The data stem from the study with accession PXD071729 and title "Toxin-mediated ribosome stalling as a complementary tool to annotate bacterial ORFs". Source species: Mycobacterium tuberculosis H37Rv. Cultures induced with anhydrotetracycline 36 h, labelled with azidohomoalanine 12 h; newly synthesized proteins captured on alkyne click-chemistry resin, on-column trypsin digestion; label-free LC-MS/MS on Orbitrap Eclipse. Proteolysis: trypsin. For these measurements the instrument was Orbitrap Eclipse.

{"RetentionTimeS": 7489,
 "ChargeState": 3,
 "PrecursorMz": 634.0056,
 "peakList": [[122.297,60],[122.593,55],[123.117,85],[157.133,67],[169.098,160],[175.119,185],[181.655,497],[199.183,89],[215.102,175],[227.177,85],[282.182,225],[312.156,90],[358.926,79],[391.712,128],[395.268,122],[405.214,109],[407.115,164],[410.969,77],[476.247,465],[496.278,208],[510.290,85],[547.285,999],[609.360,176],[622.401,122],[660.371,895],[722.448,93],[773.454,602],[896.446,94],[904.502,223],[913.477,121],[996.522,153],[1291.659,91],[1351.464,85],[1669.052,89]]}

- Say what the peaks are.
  {"169.098": "internal PA", "175.119": "y1", "199.183": "internal LL-CO", "215.102": "b2", "227.177": "internal LL", "282.182": "internal PAL", "312.156": "b3", "395.268": "internal PALL", "405.214": "y3", "476.247": "y4", "496.278": "b5", "547.285": "y5", "609.360": "b6", "660.371": "y6", "722.448": "b7", "773.454": "y7", "904.502": "y8", "996.522": "b9", "1291.659": "y11"}

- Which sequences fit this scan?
  VDPALLLNC(cam)MLLAATER - 99%